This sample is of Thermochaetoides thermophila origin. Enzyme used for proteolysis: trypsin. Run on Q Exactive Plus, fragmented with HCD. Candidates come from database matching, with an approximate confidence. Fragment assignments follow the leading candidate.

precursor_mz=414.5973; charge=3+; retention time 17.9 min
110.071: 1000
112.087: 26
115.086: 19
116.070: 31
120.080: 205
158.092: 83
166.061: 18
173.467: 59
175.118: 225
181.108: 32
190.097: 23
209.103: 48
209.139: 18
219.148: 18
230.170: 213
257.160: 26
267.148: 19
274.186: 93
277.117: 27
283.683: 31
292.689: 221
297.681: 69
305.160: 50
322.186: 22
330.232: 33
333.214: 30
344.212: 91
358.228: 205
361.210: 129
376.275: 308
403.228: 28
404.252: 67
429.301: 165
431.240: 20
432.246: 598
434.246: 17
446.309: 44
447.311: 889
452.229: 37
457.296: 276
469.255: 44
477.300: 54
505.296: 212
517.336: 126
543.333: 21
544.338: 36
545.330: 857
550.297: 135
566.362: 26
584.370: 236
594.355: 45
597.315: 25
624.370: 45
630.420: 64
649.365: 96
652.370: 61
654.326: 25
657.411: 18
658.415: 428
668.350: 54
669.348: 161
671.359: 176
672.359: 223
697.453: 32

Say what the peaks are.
{"y_1": 376.275, "y_2": 447.311, "y_3": 584.370, "y_3(2+)": 292.689, "y_4": 697.453, "b_1": 361.210, "b_2": 432.246, "b_3": 545.330, "b_4": 658.415, "y_2-18": 429.301, "y_3-18": 566.362, "a_1": 333.214, "a_2": 404.252, "a_3": 517.336, "a_4": 630.420, "internal-HA-28": 181.108, "internal-HA": 209.103, "internal-LHA": 322.186, "immonium H": 110.071, "tag ion": 230.170}

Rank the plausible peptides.
[TMT6plex]-MALLHAK[TMT6plex]
Conf.: high, 99%

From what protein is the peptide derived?
Aminopeptidase-like protein (CTHT_0065300, G0SG74, Chaetomium thermophilum), residues 316 to 322.

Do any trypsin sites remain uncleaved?
No missed sites.